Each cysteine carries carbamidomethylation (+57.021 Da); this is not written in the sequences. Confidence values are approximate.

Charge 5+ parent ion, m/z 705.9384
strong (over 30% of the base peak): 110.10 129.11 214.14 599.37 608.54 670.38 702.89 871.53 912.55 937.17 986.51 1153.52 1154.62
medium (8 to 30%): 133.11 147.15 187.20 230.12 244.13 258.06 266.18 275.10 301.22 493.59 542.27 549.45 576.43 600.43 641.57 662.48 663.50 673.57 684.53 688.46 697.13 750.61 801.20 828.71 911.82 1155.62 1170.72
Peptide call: CNKTLTPGGHAEHDGKPFCHKPCYATLFGPK 0.90
Theoretical neutral mass: 3524.6540 Da
Matched intensity: 52%
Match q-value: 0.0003
From protein: Cysteine-rich protein 2 (Crip2, Q9DCT8)
Location: 35-65
Protein's organism: Mus musculus
Assignments:
147.15,y1
244.13,y2
301.22,y3
662.48,y6
1153.52,y10
641.57,y11^2+
911.82,y15^2+
608.54,y15^3+
670.38,y17^3+
937.17,y25^3+
275.10,b2
129.11,y1-H2O
258.06,b2-NH3
599.37,b5-H2O
133.11,a1
110.10,immonium H
1154.62,y10 isotope

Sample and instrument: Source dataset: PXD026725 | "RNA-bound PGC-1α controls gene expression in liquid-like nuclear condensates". Species of origin: Mus musculus. Enzyme used for proteolysis: trypsin. MS2 resolution: low (0.5 m/z tolerance).